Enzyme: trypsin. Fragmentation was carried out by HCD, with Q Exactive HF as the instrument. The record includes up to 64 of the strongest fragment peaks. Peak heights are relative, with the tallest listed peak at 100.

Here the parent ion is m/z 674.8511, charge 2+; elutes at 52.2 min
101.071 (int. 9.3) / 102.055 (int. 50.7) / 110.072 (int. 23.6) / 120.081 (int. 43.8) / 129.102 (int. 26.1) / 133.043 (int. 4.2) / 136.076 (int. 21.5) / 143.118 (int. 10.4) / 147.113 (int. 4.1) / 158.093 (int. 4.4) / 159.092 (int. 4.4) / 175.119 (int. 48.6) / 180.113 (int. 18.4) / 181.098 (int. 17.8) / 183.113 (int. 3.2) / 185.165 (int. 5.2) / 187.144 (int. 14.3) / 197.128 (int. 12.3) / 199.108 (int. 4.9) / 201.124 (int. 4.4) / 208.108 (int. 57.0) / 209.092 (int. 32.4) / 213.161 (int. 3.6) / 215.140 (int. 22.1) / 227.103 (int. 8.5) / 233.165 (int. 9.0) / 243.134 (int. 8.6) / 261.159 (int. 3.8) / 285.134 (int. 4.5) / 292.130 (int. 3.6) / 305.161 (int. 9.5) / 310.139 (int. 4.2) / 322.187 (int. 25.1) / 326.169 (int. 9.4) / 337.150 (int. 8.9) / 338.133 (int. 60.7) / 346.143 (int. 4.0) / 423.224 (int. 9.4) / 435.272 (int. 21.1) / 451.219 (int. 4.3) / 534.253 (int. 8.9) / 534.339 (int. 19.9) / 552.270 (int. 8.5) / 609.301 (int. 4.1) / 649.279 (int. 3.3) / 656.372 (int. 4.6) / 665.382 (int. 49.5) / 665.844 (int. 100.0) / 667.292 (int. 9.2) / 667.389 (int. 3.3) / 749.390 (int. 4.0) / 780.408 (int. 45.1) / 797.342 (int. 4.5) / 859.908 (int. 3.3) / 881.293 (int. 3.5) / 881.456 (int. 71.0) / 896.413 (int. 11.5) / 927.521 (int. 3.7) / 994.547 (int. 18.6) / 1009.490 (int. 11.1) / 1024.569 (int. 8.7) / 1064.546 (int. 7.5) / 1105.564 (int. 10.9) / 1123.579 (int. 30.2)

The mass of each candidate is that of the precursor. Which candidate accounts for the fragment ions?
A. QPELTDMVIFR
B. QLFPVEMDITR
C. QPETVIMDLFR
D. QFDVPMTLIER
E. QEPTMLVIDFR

QPELTDMVIFR, option A. The number of matched b and y ions is 9 for A, 1 for B, 5 for C, 1 for D and 3 for E.

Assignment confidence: confident, 99%
Peak assignments: 101.071 [a1], 102.055 [E immonium], 120.081 [F immonium], 158.093 [y1-NH3], 175.119 [y1], 185.165 [int. VI-CO], 187.144 [int. LT-CO], 197.128 [int. LT-H2O], 199.108 [int. PE-CO], 208.108 [b2-H2O], 209.092 [b2-NH3], 213.161 [int. VI], 215.140 [int. LT], 227.103 [int. PE], 233.165 [int. IF-CO], 243.134 [int. EL], 261.159 [int. IF], 305.161 [y2-NH3], 322.187 [y2], 337.150 [b3-H2O], 338.133 [b3-NH3], 346.143 [int. DMV], 435.272 [y3], 451.219 [b4-NH3], 534.339 [y4], 552.270 [b5-NH3], 665.382 [y5], 665.844 [p-H2O++], 667.292 [b6-NH3], 780.408 [y6], 881.456 [y7], 896.413 [b8-H2O], 994.547 [y8], 1105.564 [y9-H2O], 1123.579 [y9]